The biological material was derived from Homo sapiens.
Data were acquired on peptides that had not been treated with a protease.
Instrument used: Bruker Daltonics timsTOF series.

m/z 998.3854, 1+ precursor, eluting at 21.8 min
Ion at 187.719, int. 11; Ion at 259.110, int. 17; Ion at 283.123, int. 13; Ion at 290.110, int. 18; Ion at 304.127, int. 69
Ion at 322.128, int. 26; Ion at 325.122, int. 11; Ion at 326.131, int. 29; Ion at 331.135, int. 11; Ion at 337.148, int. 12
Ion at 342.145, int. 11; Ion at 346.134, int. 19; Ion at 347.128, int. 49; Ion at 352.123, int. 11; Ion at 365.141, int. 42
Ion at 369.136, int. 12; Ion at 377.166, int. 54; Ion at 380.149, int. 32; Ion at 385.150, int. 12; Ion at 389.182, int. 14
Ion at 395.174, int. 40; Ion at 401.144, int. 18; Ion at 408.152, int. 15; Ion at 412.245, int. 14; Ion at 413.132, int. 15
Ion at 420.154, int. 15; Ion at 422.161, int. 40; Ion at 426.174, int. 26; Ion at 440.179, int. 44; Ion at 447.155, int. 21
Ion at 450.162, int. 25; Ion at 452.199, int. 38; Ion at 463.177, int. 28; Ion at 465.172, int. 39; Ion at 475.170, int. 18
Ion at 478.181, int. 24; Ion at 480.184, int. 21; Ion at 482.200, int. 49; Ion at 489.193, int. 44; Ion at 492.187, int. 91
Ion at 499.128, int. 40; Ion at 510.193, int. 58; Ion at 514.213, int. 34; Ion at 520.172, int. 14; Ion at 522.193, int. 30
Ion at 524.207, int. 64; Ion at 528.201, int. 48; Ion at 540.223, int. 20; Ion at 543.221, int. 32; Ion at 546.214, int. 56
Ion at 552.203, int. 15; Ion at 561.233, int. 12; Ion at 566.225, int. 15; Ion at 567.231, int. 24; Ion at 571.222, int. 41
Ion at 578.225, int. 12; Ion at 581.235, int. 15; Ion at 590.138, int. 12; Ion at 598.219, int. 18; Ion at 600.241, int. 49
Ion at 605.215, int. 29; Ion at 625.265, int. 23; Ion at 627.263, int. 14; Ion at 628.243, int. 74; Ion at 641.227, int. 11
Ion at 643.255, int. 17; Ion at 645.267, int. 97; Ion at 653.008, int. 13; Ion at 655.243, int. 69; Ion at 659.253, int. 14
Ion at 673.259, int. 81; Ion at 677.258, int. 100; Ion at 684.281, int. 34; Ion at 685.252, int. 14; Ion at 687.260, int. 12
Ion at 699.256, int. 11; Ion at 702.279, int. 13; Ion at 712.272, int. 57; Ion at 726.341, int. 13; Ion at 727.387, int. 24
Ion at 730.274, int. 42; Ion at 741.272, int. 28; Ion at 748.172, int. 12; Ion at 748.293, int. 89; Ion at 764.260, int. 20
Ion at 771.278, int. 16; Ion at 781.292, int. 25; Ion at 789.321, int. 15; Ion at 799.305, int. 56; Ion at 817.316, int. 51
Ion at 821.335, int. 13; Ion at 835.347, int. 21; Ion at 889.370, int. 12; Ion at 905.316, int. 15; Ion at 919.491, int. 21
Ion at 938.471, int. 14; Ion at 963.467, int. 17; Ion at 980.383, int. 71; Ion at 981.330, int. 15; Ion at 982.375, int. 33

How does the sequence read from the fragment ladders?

Charge 1+ and m/z 998.3854 put the neutral mass of the precursor at 997.378 Da.

y ions: C-terminus first, starting mass water plus a proton (19.018):
y? 326.131: +307.113 = a gap, left open
y? 489.193: +163.062 = Y
y? 546.214: +57.021 = G
y? 677.258: +131.044 = M
y? 748.293: +71.035 = A
The gap from the last y ion to the whole peptide (MH+) is 250.09, which corresponds to maybe C + F, or S + Y; order not shown

b ions, from the N-terminus, starting at a proton (1.007):
b? 322.128: +321.121 = a gap, left open
b? 510.193: +188.065 = maybe G + M, or S + T; order not shown
b? 673.259: +163.066 = Y
b? 730.274: +57.015 = G
b? 817.316: +87.042 = S
MH+ less water exceeds the last b ion by 163.06, corresponding to Y

Partial sequence: [gap 250.09]AMGYGSY.

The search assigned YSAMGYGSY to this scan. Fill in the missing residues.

- YS: calculated 250.095, observed 250.09
Whole peptide: calculated 997.385 Da, measured 997.378.

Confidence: high
Marked peaks: y3 = 326.131; y4 = 489.193; y5 = 546.214; y6 = 677.258; y7 = 748.293; y8 = 835.347; b3 = 322.128; b5 = 510.193; b6 = 673.259; b7 = 730.274; b8 = 817.316; y5-H2O = 528.201; y6-H2O = 659.253; b5-H2O = 492.187; b6-H2O = 655.243; b7-H2O = 712.272; b8-H2O = 799.305; a5 = 482.200; a6 = 645.267; a7 = 702.279; a8 = 789.321; precursor-H2O = 980.383; precursor-NH3 = 981.330; int SAM = 290.110; int MGY = 352.123; int GYGS = 365.141